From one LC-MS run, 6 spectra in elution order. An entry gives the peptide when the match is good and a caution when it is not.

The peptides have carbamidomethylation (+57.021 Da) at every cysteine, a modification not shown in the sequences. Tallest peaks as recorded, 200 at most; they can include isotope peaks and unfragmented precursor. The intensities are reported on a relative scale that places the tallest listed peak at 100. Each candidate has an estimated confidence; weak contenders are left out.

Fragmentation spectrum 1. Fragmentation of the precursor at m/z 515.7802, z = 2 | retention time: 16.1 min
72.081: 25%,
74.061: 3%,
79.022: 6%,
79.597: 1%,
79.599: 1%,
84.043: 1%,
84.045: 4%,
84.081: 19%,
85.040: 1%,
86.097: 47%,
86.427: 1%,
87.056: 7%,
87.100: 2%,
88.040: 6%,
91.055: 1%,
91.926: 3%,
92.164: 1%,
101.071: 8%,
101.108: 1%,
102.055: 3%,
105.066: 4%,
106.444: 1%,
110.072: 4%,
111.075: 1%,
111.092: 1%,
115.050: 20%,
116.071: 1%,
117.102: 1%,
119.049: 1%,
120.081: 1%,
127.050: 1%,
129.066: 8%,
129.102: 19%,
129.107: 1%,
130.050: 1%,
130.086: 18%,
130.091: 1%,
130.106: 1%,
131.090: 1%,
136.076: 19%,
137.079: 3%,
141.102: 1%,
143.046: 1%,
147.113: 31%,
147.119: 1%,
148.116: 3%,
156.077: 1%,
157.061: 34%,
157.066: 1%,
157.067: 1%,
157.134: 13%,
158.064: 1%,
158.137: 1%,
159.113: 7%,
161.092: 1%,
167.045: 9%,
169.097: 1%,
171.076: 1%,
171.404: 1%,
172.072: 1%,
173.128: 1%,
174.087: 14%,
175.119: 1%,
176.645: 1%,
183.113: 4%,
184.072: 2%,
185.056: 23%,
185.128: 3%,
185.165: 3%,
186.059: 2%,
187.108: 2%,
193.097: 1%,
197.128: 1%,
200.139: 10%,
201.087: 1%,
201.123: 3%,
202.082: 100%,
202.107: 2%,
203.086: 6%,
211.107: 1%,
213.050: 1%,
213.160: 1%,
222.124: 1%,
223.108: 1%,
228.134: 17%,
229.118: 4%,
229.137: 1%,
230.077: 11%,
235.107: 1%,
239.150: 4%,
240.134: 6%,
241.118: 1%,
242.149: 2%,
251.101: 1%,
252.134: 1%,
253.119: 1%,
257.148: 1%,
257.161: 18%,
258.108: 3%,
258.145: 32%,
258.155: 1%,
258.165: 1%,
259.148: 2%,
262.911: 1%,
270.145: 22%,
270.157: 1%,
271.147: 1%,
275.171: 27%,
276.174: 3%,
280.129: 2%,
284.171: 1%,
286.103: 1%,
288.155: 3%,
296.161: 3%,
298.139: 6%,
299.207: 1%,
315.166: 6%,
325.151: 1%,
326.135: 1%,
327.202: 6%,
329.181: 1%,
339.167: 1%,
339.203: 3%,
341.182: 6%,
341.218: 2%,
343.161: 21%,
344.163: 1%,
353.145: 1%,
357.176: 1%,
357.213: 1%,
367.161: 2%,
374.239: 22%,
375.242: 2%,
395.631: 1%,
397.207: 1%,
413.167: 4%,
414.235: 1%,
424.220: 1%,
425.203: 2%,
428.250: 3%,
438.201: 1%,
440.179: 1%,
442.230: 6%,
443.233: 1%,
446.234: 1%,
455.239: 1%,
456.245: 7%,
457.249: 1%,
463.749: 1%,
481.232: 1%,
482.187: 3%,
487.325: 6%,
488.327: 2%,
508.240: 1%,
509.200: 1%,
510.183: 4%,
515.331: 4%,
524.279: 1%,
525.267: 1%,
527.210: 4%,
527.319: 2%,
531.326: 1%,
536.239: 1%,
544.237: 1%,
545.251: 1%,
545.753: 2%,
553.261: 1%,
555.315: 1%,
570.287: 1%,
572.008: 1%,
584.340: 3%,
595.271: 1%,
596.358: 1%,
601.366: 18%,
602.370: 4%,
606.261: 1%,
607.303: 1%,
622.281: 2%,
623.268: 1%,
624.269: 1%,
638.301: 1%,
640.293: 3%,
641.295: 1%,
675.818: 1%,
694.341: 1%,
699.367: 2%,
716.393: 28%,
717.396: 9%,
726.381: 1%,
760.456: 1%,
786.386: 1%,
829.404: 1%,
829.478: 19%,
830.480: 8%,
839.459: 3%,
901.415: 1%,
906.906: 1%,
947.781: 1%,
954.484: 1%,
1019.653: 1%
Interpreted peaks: 175.119 is y1 +R; 601.366 is y5; 716.393 is y6 +D; 829.478 is y7 +I; 202.082 is b2 +NS; 315.166 is b3 +I; 584.340 is y5-NH3; 699.367 is y6-NH3; 184.072 is b2-H2O; 185.056 is b2-NH3; 298.139 is b3-NH3; 413.167 is b4-NH3; 87.056 is a1; 174.087 is a2; 84.045 is imm E-H2O; 86.097 is imm L/I; 88.040 is imm D; 102.055 is imm E; 87.100 is imm L/I 13C; 186.059 is b2-NH3 13C; 203.086 is b2 13C; 602.370 is y5 13C; 717.396 is y6 13C; 830.480 is y7 13C
First choice: NSIDALLER
Certainty: low, 45%

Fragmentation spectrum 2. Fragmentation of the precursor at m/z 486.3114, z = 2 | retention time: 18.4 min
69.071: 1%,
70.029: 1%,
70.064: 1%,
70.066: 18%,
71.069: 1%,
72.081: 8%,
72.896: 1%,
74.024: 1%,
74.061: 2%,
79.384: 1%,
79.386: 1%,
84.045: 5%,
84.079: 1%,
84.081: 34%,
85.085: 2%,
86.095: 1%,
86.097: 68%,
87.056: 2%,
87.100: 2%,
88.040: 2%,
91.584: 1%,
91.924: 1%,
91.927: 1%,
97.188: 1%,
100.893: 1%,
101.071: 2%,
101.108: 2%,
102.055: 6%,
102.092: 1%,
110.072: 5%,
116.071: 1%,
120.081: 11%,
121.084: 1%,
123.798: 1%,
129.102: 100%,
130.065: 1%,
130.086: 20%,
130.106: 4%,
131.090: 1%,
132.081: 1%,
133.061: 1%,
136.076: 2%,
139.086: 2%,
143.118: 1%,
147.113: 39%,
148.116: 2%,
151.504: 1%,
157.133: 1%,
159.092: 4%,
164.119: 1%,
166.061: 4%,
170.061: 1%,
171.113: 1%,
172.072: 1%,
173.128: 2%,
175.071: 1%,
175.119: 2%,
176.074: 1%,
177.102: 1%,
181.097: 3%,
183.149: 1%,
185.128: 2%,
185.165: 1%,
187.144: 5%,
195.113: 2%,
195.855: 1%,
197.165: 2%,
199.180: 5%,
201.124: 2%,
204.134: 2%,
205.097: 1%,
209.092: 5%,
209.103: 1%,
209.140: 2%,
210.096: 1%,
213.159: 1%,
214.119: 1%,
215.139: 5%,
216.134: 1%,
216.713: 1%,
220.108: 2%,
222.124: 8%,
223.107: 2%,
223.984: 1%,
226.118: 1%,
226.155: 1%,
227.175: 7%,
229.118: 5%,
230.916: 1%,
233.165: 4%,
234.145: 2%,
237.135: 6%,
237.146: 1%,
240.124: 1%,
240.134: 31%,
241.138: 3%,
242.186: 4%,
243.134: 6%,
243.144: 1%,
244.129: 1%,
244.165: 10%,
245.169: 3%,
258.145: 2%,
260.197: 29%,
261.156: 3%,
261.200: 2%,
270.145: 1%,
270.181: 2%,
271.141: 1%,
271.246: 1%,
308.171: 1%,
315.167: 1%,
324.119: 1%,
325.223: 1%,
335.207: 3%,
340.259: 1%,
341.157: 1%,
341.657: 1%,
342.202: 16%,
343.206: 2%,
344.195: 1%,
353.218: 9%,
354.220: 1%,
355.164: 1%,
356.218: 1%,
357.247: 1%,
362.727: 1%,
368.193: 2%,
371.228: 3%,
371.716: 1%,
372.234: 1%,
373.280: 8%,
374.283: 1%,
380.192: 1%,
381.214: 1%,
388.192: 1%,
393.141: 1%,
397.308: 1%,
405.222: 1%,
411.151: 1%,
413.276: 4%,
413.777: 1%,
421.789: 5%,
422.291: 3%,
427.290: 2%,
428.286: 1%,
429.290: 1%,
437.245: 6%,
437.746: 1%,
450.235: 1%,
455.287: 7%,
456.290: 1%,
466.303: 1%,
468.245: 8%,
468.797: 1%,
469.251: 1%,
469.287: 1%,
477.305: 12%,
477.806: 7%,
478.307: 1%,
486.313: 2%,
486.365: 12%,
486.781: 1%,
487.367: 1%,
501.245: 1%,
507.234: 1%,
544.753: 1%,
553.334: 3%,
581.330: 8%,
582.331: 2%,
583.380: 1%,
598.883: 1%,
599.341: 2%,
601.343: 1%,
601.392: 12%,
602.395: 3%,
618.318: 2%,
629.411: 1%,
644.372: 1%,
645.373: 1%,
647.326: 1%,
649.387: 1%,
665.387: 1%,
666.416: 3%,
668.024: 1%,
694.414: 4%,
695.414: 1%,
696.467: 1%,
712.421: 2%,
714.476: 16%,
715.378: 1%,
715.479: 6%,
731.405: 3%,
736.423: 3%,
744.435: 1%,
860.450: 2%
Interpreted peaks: 147.113 is y1 +K; 260.197 is y2 +L; 373.280 is y3 +I; 601.392 is y5 +DI; 714.476 is y6 +I; 421.789 is y7^2+ +K; 258.145 is b2 +EK; 371.228 is b3 +I; 599.341 is b5 +DI; 712.421 is b6 +I; 129.102 is y1-H2O; 130.086 is y1-NH3; 242.186 is y2-H2O; 583.380 is y5-H2O; 696.467 is y6-H2O; 413.276 is y7-NH3^2+; 240.134 is b2-H2O; 353.218 is b3-H2O; 468.245 is b4-H2O; 581.330 is b5-H2O; 694.414 is b6-H2O; 102.055 is a1; 477.305 is prec-H2O^2+; 486.313 is prec^2+; 199.180 is int. II-CO; 201.124 is int. ID-CO; 227.175 is int. II; 229.118 is int. ID; 340.259 is int. IIL; 342.202 is int. IDI; 455.287 is int. IDII; 84.045 is imm E-H2O; 84.081 is imm K-NH3; 86.097 is imm L/I; 88.040 is imm D; 101.108 is imm K; 85.085 is imm K-NH3 13C; 87.100 is imm L/I 13C; 130.106 is y1-H2O 13C; 131.090 is y1-NH3 13C; 148.116 is y1 13C; 241.138 is b2-H2O 13C; 261.200 is y2 13C; 343.206 is int. IDI 13C; 354.220 is b3-H2O 13C; 372.234 is b3 13C; 374.283 is y3 13C; 413.777 is y7-NH3^2+ 13C; 422.291 is y7^2+ 13C; 456.290 is int. IDII 13C; 469.251 is b4-H2O 13C; 477.806 is prec-H2O^2+ 13C; 478.307 is prec-H2O^2+ 13C2; 582.331 is b5-H2O 13C; 602.395 is y5 13C; 695.414 is b6-H2O 13C; 715.479 is y6 13C
First choice: EKIDIILK
Certainty: fairly high, 85%
Mods: none

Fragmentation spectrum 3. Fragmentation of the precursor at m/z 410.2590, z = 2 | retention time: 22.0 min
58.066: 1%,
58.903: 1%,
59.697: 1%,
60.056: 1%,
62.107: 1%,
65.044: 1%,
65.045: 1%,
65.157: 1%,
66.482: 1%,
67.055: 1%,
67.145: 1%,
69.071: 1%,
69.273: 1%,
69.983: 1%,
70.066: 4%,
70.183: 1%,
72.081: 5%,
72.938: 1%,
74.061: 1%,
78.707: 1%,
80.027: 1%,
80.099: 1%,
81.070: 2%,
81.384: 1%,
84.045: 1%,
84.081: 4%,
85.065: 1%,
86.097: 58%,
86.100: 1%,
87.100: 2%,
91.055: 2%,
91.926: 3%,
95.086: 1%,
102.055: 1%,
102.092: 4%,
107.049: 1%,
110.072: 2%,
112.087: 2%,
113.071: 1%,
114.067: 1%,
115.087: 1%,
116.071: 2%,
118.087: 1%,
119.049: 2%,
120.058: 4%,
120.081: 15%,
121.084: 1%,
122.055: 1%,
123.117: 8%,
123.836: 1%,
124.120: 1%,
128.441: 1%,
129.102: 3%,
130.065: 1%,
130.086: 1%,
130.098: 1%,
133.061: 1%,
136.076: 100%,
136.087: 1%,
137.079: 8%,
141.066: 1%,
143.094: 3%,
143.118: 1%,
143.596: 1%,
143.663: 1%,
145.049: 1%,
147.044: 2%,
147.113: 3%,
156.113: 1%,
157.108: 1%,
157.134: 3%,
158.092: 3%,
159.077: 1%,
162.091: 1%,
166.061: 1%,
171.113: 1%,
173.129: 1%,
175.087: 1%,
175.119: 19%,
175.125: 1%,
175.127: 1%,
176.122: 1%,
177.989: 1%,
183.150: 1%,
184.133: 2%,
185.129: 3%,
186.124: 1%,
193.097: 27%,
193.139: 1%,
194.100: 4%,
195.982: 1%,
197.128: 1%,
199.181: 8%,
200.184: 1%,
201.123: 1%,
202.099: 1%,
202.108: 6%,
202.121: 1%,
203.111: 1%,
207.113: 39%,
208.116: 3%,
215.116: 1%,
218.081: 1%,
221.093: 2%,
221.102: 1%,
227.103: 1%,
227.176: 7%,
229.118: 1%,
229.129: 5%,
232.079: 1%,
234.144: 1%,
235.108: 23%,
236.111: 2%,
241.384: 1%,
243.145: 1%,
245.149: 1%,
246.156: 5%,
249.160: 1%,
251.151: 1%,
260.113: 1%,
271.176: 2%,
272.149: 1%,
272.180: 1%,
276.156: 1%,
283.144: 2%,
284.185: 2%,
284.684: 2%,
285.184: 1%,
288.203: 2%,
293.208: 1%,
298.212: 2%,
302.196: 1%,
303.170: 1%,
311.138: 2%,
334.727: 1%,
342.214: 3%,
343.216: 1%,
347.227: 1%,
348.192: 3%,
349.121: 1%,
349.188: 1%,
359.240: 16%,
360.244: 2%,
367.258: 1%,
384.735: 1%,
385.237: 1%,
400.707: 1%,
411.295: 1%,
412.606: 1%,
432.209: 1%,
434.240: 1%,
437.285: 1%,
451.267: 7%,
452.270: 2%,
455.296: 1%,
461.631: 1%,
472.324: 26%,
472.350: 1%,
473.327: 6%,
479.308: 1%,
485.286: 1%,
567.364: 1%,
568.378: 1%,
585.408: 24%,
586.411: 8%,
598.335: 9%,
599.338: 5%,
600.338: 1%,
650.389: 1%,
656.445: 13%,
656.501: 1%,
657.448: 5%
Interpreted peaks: 175.119 is y1 +R; 288.203 is y2 +L; 359.240 is y3 +A; 472.324 is y4 +I; 201.123 is b2 +SI; 348.192 is b3 +F; 157.108 is y1-H2O; 158.092 is y1-NH3; 271.176 is y2-NH3; 342.214 is y3-NH3; 455.296 is y4-NH3; 173.129 is a2; 298.212 is int. IAL; 86.097 is imm L/I; 112.087 is imm R-NH3; 120.081 is imm F; 87.100 is imm L/I 13C; 121.084 is imm F 13C; 176.122 is y1 13C; 272.180 is y2-NH3 13C; 343.216 is y3-NH3 13C; 360.244 is y3 13C; 473.327 is y4 13C
First choice: SIFIALR
Certainty: medium, 65%

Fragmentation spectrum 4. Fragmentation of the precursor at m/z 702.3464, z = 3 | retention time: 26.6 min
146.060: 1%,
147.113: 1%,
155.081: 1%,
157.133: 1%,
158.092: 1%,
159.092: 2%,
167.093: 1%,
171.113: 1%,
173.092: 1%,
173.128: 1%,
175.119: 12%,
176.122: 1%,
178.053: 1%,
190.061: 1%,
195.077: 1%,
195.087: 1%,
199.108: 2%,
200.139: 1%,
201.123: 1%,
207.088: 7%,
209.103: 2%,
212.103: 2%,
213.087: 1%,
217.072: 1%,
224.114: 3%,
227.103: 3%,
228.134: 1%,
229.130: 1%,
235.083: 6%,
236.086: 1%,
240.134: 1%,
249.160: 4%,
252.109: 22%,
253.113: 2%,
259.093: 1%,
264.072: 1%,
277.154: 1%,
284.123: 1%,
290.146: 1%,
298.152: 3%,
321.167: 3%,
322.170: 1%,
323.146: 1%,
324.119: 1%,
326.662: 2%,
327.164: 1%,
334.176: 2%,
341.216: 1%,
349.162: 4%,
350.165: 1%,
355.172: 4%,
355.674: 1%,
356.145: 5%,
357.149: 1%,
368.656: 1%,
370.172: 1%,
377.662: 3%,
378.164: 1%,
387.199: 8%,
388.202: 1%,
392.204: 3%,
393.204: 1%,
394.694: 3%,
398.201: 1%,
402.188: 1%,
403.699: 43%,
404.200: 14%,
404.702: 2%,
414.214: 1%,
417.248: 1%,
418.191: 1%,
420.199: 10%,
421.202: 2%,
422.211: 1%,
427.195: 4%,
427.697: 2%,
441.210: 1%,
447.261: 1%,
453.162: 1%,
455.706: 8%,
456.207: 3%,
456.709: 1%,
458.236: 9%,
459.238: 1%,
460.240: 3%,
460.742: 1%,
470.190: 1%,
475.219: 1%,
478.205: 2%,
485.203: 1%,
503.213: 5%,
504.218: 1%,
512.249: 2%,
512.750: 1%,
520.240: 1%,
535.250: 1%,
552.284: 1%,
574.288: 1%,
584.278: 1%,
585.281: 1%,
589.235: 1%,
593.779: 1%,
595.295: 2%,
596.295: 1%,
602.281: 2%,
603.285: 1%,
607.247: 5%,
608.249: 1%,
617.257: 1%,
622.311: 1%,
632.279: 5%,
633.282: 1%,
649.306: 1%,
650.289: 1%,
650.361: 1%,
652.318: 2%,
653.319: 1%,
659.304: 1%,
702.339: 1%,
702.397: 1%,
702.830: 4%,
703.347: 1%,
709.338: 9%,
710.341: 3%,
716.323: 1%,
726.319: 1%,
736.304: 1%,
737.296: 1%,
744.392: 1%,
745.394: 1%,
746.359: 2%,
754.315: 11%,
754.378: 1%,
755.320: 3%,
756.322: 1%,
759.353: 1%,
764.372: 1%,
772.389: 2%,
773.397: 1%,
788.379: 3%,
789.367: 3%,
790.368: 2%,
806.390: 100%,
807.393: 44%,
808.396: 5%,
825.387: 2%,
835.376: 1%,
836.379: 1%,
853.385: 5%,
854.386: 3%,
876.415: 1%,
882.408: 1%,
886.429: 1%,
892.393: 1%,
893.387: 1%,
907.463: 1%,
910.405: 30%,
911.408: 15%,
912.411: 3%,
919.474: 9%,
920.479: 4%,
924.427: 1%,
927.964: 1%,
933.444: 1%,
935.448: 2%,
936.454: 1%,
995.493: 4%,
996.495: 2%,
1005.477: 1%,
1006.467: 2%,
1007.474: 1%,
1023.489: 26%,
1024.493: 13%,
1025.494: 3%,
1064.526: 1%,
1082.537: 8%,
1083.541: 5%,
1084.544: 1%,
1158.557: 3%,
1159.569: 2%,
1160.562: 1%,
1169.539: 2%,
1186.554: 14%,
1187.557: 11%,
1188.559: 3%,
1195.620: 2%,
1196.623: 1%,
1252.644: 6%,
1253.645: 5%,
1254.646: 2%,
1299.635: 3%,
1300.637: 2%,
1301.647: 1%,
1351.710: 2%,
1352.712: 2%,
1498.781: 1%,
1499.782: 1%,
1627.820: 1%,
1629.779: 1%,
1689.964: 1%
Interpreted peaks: 175.119 is y1 +R; 290.146 is y2 +D; 716.323 is y6; 853.385 is y7 +H; 427.195 is y7^2+; 910.405 is y8 +G; 455.706 is y8^2+; 1023.489 is y9 +L; 512.249 is y9^2+; 171.113 is b2 +IG; 158.092 is y1-NH3; 835.376 is y7-H2O; 418.191 is y7-H2O^2+; 892.393 is y8-H2O; 893.387 is y8-NH3; 1005.477 is y9-H2O; 1006.467 is y9-NH3; 176.122 is y1 13C; 427.697 is y7^2+ 13C; 456.207 is y8^2+ 13C; 456.709 is y8^2+ 13C2; 512.750 is y9^2+ 13C; 836.379 is y7-H2O 13C; 854.386 is y7 13C; 911.408 is y8 13C; 912.411 is y8 13C2; 1007.474 is y9-NH3 13C; 1024.493 is y9 13C; 1025.494 is y9 13C2
First choice: IGEIYVYPFLGHTHMGDR
Certainty: fairly high, 90%
Mods: none

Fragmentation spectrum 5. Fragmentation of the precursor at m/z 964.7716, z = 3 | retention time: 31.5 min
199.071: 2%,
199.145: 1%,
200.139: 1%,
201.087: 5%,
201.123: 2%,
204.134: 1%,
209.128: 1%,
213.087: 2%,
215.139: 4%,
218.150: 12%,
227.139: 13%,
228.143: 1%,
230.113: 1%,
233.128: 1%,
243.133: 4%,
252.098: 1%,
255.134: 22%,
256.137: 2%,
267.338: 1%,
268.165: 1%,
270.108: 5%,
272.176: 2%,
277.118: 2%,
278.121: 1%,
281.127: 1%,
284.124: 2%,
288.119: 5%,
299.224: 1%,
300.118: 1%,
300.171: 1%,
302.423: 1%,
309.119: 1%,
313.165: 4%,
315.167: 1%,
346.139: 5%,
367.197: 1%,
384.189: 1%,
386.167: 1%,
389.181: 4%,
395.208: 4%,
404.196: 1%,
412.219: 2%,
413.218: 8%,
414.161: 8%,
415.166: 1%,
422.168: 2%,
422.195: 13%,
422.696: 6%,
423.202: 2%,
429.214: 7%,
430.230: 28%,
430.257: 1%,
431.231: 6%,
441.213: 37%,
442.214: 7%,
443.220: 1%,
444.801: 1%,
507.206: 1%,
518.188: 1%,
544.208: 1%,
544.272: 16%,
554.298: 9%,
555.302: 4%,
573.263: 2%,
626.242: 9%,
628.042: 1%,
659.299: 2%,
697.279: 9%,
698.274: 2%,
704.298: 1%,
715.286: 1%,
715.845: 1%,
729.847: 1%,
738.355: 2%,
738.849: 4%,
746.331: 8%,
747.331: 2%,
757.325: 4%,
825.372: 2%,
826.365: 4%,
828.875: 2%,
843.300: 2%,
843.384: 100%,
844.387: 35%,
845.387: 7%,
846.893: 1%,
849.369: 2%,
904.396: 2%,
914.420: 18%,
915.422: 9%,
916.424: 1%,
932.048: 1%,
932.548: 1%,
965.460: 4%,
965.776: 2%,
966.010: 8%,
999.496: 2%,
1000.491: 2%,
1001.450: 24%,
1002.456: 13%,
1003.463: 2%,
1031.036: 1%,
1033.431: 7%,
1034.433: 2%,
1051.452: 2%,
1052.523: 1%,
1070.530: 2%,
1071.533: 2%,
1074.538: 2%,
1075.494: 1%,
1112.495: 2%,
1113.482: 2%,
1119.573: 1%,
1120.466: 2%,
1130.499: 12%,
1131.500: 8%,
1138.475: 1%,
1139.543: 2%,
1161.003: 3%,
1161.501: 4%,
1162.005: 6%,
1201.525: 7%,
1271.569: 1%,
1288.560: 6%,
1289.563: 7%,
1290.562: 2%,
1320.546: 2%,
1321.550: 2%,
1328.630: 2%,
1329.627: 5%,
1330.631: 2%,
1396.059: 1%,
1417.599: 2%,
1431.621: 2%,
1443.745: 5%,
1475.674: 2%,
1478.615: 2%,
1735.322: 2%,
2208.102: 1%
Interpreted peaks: 218.150 is y2 +AK; 430.230 is y4 +PD; 544.272 is y5 +N; 659.299 is y6 +D; 746.331 is y7 +S; 843.384 is y8 +P; 422.195 is y8^2+; 914.420 is y9 +A; 243.133 is b2 +EL; 429.214 is b3 +W; 200.139 is y2-H2O; 201.123 is y2-NH3; 315.167 is y3-H2O; 412.219 is y4-H2O; 825.372 is y8-H2O; 826.365 is y8-NH3; 715.845 is b12-NH3^2+; 1271.569 is b23-H2O^2+; 215.139 is a2; 201.087 is int. AE; 213.087 is int. PD; 270.108 is int. ESA-H2O; 272.176 is int. LW-CO; 277.118 is int. FE; 284.124 is int. DAP; 288.119 is int. ESA; 300.118 is int. PSD; 300.171 is int. LW; 414.161 is int. PSDN; 626.242 is int. PSDNPD; 278.121 is int. FE 13C; 415.166 is int. PSDN 13C; 422.696 is y8^2+ 13C; 423.202 is y8^2+ 13C2; 431.231 is y4 13C; 747.331 is y7 13C; 844.387 is y8 13C; 845.387 is y8 13C2; 915.422 is y9 13C; 916.424 is y9 13C2
First choice: ELWIWKDASGNFESAEDAPSDNPDAK
Certainty: fairly high, 90%
Mods: none

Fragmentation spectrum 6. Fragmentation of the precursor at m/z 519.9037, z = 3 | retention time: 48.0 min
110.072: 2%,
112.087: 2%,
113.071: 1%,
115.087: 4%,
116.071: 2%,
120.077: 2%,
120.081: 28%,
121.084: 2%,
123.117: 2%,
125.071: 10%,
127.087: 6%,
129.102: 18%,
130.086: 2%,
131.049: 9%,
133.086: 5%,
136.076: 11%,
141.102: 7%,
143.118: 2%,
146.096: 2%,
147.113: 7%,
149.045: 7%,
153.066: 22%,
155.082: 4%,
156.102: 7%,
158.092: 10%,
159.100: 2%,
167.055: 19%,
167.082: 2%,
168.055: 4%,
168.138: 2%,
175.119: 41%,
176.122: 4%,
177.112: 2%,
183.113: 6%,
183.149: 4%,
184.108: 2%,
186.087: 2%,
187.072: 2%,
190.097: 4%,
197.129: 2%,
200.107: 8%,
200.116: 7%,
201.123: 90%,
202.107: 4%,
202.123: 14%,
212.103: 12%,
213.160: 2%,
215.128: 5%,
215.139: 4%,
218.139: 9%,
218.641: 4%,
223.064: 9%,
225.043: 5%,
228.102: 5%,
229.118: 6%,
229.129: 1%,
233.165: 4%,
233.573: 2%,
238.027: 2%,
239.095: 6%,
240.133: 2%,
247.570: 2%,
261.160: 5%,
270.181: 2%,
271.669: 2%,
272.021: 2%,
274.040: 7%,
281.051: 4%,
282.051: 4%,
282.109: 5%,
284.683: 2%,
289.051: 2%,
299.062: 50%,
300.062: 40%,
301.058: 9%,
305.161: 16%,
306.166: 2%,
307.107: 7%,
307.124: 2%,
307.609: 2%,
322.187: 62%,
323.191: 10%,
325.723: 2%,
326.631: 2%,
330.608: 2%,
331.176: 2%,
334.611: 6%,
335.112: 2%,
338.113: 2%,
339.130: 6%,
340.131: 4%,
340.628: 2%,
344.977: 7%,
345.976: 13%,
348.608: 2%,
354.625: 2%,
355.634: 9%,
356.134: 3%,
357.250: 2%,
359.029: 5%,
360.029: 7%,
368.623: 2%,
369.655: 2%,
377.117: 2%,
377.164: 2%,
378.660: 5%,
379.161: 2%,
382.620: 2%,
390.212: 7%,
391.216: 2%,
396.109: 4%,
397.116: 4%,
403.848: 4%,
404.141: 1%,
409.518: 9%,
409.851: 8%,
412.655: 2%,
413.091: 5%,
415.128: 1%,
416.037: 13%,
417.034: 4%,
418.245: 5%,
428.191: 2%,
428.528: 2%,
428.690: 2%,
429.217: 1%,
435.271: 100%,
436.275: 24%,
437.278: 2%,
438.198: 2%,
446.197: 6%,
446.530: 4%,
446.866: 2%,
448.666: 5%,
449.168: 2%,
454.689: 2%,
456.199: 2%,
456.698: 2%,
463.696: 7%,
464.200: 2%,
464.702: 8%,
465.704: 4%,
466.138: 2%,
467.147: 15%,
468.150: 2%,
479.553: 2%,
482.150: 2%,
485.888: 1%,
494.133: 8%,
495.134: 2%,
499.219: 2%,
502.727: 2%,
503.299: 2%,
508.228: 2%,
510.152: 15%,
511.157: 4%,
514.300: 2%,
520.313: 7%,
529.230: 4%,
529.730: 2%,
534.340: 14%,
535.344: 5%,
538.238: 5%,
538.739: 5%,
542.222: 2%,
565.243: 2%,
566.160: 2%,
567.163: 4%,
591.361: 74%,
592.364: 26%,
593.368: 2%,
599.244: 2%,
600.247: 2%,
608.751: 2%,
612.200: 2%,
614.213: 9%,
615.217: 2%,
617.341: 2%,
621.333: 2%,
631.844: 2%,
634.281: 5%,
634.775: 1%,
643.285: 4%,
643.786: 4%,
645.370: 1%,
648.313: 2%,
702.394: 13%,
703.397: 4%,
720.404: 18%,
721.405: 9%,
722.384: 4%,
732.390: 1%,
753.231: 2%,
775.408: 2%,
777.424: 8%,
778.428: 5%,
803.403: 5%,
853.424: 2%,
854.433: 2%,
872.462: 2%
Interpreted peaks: no ion series assigned
First choice: unidentified

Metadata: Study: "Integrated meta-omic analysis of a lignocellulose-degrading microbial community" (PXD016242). The enzyme used for digestion was trypsin. Instrument: Q Exactive, HCD.